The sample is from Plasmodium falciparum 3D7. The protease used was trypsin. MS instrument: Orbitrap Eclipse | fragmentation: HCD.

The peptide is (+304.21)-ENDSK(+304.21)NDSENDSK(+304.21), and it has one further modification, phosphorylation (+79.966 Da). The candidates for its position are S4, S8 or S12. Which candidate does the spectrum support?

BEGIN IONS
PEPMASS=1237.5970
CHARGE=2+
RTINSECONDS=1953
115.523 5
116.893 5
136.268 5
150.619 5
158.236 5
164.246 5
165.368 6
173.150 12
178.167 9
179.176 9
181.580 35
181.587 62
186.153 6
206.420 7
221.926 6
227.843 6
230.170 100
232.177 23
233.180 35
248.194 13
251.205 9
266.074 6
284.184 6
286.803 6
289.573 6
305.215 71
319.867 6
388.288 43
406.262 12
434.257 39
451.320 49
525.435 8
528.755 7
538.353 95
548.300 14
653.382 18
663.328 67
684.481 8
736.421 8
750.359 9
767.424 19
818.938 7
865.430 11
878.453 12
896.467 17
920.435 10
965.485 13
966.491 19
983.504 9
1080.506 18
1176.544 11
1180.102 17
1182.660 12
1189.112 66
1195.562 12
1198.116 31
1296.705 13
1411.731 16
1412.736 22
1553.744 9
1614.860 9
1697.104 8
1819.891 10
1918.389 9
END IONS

Looking at b5 at 1182.660, b6 at 1296.705 and b7 at 1411.731, the match is with S8, not with S4. The observation of y2 at 538.353, y3 at 653.382 and y4 at 767.424 is consistent with S8 and inconsistent with S12. Localized to S8: (+304.21)-ENDSK(+304.21)NDS(+79.97)ENDSK(+304.21).

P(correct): 0.99
Identified fragments:
m/z 305.215: whole tag
m/z 406.262: a1
m/z 434.257: b1
m/z 451.320: y1
m/z 538.353: y2
m/z 548.300: b2
m/z 653.382: y3
m/z 663.328: b3
m/z 750.359: b4
m/z 767.424: y4
m/z 878.453: y5-18
m/z 896.467: y5
m/z 965.485: y6-98
m/z 1080.506: y7-98
m/z 1182.660: b5
m/z 1296.705: b6
m/z 1411.731: b7
m/z 1412.736: b7 iso1